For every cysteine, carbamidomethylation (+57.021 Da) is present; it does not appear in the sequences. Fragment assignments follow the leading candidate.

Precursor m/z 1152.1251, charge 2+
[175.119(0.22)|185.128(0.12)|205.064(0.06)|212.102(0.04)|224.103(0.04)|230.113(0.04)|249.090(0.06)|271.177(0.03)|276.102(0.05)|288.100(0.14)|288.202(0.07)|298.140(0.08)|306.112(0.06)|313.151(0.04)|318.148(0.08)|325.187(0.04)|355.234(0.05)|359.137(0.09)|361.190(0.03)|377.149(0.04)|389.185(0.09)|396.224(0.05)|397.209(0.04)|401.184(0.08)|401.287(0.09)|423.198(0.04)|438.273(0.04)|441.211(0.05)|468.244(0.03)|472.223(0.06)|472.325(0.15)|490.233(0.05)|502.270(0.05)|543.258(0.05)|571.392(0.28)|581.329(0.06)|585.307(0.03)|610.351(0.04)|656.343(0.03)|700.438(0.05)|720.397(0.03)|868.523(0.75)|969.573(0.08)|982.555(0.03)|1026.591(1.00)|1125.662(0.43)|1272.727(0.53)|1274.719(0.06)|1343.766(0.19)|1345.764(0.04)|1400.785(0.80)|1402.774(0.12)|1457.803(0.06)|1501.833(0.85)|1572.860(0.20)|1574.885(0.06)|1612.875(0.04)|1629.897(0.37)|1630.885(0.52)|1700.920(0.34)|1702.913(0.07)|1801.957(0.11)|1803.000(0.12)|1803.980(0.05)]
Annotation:
y1 175.119
b2 185.128
internal GM(ox) 205.064
internal TAG-H2O 212.102
internal TAG 230.113
internal M(ox)T 249.090
y2-NH3 271.177
internal GM(ox)T-H2O 288.100
y2 288.202
internal PAE 298.140
internal GM(ox)T 306.112
internal IGM(ox) 318.148
b4 355.234
internal GM(ox)TA 377.149
internal PAEV 397.209
y3 401.287
b5-CH4SO 438.273
internal PAEVA 468.244
y4 472.325
b5 502.270
y5 571.392
internal PAEVAL 581.329
b6-H2O 585.307
b7-CH4SO 610.351
b7-H2O 656.343
y6 700.438
y8 868.523
y9 969.573
y10 1026.591
y11 1125.662
y12 1272.727
y13 1343.766
y14 1400.785
y15 1501.833
y16 1572.860
y17-NH3 1612.875
y17 1629.897
y18 1700.920
Top hit: ALIGM(ox)TAGATGAFVGTPAEVALIR (confidence 99%)
PTMs: oxidation on M5
Mass error: +0.1 ppm
Explained intensity: 79%
Cleavages seen: 20 of 23
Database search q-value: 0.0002
From protein: Mitochondrial 2-oxoglutarate/malate carrier protein (Slc25a11, Q9CR62)
Protein positions: 123-146
Organism: Mus musculus
Order not shown by the fragments: A1-L2, I3-G4, P17-A18

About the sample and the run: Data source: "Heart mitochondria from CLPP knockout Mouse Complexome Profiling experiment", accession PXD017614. In terms of species, the sample is from Mus musculus. Recorded for this sample: material: heart mitochondria; extract: digitonin, BN-PAGE gel slices. Enzymatic digestion was performed using trypsin. The instrument in this experiment was Q Exactive. Fragments with a clear isotope pattern were recalculated as singly charged ions.